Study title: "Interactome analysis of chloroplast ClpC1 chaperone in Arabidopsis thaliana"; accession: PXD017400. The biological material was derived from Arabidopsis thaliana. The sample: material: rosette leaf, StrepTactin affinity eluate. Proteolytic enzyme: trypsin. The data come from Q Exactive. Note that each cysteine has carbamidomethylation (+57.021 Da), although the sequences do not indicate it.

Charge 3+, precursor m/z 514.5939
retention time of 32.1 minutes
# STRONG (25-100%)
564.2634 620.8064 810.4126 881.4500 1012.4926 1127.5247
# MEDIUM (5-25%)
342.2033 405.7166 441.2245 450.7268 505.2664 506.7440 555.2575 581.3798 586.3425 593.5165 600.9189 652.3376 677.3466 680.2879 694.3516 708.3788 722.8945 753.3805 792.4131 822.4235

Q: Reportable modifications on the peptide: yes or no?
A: None.

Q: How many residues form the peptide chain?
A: A total of 14 residues.

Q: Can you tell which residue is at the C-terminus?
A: Arginine, i.e. R.

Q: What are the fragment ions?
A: [(505.2664, "y4"), (652.3376, "y5 +F"), (753.3805, "y6 +T"), (810.4126, "y7 +G"), (405.7166, "y7(2+)"), (881.4500, "y8 +A"), (441.2245, "y8(2+)"), (1012.4926, "y9 +M"), (506.7440, "y9(2+)"), (1127.5247, "y10 +D"), (564.2634, "y10(2+)"), (620.8064, "y11(2+) +L"), (677.3466, "y12(2+) +I"), (792.4131, "y7-H2O"), (555.2575, "y10-H2O(2+)"), (342.2033, "int ILD")]

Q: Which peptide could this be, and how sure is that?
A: STILDMAGTFSDKR
Est. probability: 99%

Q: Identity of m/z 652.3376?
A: At m/z 652.3376: y5, corresponding to the last 5 residues (FSDKR), charge 1+.